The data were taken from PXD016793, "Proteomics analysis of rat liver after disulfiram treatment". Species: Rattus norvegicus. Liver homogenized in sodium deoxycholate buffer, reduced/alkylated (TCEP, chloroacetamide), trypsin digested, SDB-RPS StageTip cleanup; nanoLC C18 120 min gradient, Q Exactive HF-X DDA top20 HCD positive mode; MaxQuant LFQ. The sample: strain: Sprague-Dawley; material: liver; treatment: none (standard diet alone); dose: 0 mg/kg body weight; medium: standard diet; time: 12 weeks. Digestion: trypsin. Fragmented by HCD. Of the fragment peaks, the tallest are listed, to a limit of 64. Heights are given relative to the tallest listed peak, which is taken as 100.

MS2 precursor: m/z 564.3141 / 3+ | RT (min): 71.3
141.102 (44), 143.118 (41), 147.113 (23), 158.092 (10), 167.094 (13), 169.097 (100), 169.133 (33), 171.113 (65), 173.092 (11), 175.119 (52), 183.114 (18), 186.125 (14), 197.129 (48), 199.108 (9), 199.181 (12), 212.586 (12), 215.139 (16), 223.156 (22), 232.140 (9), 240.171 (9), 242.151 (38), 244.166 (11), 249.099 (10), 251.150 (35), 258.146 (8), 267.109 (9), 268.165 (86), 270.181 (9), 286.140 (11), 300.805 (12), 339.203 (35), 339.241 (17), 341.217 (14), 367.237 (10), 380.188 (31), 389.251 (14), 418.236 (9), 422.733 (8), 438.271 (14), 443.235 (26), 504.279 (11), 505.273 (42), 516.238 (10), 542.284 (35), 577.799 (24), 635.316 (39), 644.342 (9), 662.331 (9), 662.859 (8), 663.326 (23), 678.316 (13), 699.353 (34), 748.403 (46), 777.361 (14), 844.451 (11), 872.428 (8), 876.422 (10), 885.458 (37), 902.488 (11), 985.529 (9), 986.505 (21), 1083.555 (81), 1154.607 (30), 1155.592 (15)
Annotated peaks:
175.119,y1
232.140,y2
418.236,y4
505.273,y5
699.353,y6
885.458,y8
443.235,y8(2+)
986.505,y9
1083.555,y10
542.284,y10(2+)
1154.607,y11
577.799,y11(2+)
662.859,y13(2+)
197.129,b2
268.165,b3
367.237,b4
438.271,b5
158.092,y1-17
169.133,a2
240.171,a3
339.241,a4
141.102,internal-PA-28
143.118,internal-AV-28
169.097,internal-PA
171.113,internal-AV
199.108,internal-PT
242.151,internal-AVA
270.181,internal-VAV
286.140,internal-PTS
339.203,internal-PAVA
341.217,internal-AVAV
Best match: VPAVAVAPTSVH[+57.0215]SSVGR
Confidence: high, 90%
Modifications: carbamidomethylation on H12 | Elemental formula: C73H123N23O23 | Monoisotopic mass: 1689.9162 Da | Precursor mass error: +2.5 ppm | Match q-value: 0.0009 | Stretches of unproven order: V1-P2, S10-V11, S14-V15